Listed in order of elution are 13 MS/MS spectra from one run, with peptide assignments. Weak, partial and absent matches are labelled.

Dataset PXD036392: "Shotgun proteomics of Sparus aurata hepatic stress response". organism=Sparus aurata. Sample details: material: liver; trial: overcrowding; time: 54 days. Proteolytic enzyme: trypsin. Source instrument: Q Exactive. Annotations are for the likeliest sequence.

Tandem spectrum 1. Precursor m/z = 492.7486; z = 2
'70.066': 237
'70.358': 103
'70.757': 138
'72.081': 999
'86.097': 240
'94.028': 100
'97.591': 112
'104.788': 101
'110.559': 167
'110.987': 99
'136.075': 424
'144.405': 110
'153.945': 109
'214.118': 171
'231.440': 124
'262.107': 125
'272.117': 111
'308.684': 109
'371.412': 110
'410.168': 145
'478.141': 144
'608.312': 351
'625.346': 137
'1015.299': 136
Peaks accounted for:
608.312,y5
214.118,b3
72.081,V immonium
136.075,Y immonium
Putative IDs: {"GGVYGQTFR": "90%"}
Mods: none; Protein's organism: Sparus aurata

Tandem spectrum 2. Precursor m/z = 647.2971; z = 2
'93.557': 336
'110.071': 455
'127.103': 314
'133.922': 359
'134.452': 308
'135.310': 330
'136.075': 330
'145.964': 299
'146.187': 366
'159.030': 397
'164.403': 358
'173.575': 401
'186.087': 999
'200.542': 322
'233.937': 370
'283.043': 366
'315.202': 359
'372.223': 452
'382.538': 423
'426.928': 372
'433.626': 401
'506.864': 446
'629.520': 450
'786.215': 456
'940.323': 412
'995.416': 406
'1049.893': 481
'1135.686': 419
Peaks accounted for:
315.202,y3
372.223,y4
995.416,y9
186.087,b2
Putative IDs: {"ANLDC[+57.0215]NFSGPAK": "90%"}
Mods: carbamidomethylation on C5; Protein's organism: Sparus aurata

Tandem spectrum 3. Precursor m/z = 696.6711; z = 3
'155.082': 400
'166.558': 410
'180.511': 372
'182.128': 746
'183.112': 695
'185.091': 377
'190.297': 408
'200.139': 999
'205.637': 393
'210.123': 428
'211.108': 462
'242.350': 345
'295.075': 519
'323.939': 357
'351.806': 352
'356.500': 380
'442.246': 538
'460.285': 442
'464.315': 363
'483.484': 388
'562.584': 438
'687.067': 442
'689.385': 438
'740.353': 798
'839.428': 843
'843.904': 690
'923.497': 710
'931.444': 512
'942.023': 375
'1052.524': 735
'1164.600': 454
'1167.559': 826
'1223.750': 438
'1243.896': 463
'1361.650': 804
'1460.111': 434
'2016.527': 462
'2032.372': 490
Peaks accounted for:
460.285,y4
689.385,y6
923.497,y8
1052.524,y9
1167.559,y10
1361.650,y12
843.904,y15^2
210.123,b2-H2O
211.108,b2-NH3
200.139,a2
Putative IDs: {"QVSSPEVGHDEFSTQTLAR": "90%"}
Mods: none; Protein's organism: Sparus aurata

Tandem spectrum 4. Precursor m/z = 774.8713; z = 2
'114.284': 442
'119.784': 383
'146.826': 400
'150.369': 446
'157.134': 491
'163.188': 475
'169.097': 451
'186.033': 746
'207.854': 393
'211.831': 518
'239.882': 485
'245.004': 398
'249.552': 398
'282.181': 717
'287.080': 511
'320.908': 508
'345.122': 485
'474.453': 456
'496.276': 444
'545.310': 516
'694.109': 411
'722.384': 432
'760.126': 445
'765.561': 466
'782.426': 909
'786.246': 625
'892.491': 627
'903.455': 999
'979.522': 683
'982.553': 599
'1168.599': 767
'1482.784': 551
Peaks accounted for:
903.455,y8
345.122,b3
Putative IDs: {"C[+57.0215]PSLSTPESWGVTK": "60%", "other": "40%"}

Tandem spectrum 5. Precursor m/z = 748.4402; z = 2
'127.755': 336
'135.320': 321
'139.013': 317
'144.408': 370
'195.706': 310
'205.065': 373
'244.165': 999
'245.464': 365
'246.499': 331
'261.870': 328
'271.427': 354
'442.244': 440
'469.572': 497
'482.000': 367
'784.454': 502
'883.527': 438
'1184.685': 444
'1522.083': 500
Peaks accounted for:
244.165,y2
784.454,y8
883.527,y9
1184.685,y12
Putative IDs: {"TPITTVVGSPISVPK": "90%"}
Mods: none; Protein's organism: Sparus aurata

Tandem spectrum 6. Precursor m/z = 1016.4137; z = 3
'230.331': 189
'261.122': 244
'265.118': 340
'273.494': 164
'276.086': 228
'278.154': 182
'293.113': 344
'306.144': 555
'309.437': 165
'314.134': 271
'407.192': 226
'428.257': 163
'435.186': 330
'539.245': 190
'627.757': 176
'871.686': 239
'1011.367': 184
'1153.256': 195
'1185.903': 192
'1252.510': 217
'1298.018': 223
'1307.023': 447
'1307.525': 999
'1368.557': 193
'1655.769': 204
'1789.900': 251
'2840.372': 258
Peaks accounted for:
278.154,y2
407.192,y3
1252.510,y10
1307.023,y21^2
306.144,b3
435.186,b4
261.122,y2-NH3
1298.018,y21-H2O^2
314.134,internal PTD
1307.525,y21^2 isotope
Putative IDs: {"AAYEPTDEEC[+57.0215]EWKADEEEELTDEMK": "60%", "other": "40%"}

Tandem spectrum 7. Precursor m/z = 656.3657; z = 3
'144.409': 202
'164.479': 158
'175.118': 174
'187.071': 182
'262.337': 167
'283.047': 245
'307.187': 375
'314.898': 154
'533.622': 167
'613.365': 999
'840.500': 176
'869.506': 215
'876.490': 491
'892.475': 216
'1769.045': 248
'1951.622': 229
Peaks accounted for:
175.118,y1
613.365,y5
307.187,y5^2
840.500,y8
869.506,b8
187.071,internal GE
Putative IDs: {"KLQTLDLGEEGGIPLEVR": "60%", "other": "40%"}

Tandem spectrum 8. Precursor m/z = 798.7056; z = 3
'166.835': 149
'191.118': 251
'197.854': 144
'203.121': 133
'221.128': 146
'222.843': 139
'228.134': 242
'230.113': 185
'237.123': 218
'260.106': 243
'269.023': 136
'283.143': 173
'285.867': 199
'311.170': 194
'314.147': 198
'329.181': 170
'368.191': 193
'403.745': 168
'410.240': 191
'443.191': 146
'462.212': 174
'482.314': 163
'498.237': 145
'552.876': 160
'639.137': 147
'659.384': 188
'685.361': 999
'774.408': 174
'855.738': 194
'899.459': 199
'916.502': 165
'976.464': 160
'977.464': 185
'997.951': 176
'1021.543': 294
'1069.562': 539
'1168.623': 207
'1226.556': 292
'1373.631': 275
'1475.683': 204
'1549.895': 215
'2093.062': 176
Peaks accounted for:
659.384,y5
774.408,y6
976.464,y8
1226.556,y10
1373.631,y11
314.147,b4
977.464,y8 isotope
Putative IDs: {"AGANVMQTFTFYSSDDKLENR": "90%"}
Mods: none; Protein's organism: Sparus aurata

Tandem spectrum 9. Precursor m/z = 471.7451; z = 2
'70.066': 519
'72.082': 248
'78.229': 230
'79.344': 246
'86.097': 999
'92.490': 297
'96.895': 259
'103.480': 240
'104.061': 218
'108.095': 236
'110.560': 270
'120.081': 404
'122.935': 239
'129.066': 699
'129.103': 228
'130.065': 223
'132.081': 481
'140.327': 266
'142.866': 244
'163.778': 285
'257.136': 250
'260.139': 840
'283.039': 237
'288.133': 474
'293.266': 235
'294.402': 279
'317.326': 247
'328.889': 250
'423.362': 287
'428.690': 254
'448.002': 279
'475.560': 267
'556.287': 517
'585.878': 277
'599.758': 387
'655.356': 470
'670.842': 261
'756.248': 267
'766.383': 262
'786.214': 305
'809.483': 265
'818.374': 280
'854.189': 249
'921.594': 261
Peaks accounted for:
556.287,y4
655.356,y5
288.133,b2
260.139,a2
72.082,V immonium
120.081,F immonium
Putative IDs: {"TWVSFFR": "90%"}
Mods: none; Protein's organism: Sparus aurata

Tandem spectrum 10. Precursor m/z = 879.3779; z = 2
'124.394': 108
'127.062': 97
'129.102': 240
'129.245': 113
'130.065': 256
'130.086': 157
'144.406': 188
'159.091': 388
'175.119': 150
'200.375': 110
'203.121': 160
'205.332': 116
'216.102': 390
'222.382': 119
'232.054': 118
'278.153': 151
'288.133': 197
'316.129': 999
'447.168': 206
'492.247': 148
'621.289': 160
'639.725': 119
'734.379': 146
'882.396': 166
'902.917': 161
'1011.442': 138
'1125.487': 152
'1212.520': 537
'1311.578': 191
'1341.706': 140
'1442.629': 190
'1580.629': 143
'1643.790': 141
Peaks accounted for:
278.153,y2
492.247,y4
621.289,y5
882.396,y7
1011.442,y8
1125.487,y9
1212.520,y10
1311.578,y11
1442.629,y12
316.129,b2
447.168,b3
129.102,y1-H2O
130.086,y1-NH3
288.133,a2
159.091,W immonium
Putative IDs: {"WEMVSNENFEDVMK": "99%"}
Mods: none; Protein's organism: Sparus aurata

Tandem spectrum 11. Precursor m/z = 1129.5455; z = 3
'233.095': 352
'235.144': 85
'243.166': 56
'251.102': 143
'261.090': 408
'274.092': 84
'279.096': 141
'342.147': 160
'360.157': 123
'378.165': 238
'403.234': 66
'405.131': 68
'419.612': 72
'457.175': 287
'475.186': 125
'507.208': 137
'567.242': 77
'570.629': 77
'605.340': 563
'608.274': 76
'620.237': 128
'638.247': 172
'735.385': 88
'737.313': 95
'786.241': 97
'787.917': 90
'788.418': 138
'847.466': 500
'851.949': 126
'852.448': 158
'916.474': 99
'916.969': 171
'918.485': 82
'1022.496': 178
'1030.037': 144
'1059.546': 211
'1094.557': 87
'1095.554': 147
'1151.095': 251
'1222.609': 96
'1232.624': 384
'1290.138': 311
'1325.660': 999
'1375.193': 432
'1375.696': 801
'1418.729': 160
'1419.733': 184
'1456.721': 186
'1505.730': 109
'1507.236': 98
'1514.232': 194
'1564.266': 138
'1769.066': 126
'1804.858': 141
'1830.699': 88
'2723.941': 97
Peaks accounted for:
605.340,y5
847.466,y7
1059.546,y9
1222.609,y10
1418.729,y12
787.917,y13^2
851.949,y14^2
916.474,y15^2
1030.037,y17^2
1094.557,y18^2
1151.095,y19^2
1232.624,y20^2
1290.138,y21^2
1325.660,y22^2
1375.193,y23^2
1456.721,y24^2
1514.232,y25^2
261.090,b2
360.157,b3
475.186,b4
638.247,b5
737.313,b6
1505.730,y25-NH3^2
342.147,b3-H2O
457.175,b4-H2O
620.237,b5-H2O
233.095,a2
251.102,internal DY-CO
279.096,internal DY
378.165,internal VDY
788.418,y13^2 isotope
852.448,y14^2 isotope
916.969,y15^2 isotope
1375.696,y23^2 isotope
1419.733,y12 isotope
Putative IDs: {"EMVDYVADYLENIEQRPVYPDLEPGYLR": "99%"}
Mods: none; Protein's organism: Sparus aurata

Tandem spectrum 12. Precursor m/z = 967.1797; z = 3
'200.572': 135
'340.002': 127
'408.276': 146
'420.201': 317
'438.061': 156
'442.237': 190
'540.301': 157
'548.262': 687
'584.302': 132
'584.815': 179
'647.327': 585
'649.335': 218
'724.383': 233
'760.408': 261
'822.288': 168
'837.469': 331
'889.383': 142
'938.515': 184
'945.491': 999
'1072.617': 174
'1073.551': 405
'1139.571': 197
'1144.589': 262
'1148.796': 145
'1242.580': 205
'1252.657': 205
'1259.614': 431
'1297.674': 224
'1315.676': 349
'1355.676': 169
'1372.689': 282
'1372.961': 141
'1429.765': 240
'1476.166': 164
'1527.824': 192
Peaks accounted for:
420.201,y3
548.262,y4
647.327,y5
760.408,y6
945.491,y8
1073.551,y9
1144.589,y10
1259.614,y11
1372.689,y12
724.383,b7
837.469,b8
938.515,b9
1315.676,b12
1527.824,b14
1242.580,y11-NH3
1355.676,y12-NH3
1297.674,b12-H2O
540.301,internal PSELL
Putative IDs: {"SPLPSELLTFTELVLDAQGQLVQMNR": "99%"}
Mods: none; Protein's organism: Sparus aurata

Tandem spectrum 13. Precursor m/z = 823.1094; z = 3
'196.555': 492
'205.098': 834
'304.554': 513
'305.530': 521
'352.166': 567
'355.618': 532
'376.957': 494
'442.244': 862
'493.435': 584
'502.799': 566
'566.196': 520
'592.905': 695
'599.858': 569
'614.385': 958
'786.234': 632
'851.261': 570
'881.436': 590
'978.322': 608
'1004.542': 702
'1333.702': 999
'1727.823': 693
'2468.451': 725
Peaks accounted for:
614.385,y5
1004.542,y9
1333.702,y12
205.098,b2
352.166,b3
Putative IDs: {"GFFASLVDVVVESLGDAFPELKK": "60%", "other": "40%"}